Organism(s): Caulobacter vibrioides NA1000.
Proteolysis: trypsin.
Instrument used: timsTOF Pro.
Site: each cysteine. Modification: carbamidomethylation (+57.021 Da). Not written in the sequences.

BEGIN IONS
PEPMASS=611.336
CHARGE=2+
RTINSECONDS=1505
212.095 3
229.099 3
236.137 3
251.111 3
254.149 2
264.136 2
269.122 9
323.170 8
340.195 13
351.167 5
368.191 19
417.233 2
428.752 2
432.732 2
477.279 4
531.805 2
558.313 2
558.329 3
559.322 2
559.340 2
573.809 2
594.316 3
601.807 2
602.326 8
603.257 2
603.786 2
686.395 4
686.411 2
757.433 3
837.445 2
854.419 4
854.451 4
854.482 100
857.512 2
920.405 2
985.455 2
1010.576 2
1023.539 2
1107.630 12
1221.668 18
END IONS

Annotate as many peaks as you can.
- 558.329: y5
- 686.395: y6 +Q
- 757.433: y7 +A
- 854.482: y8 +P
- 477.279: y9++ +V
- 1010.576: y10 +G
- 1107.630: y11 +P
- 269.122: b3 +NPG
- 368.191: b4 +V
- 837.445: y8-NH3
- 251.111: b3-H2O
- 351.167: b4-NH3
- 340.195: a4
- 602.326: prec-H2O++
- 1221.668: prec
- 254.149: internal PGV

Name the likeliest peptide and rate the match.
NPGVPAQGLNVR - very high

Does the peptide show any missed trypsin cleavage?
Missed sites: 0.

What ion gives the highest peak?
That's y8 at m/z 854.482, in other words the last 8 residues (PAQGLNVR), charge 1+.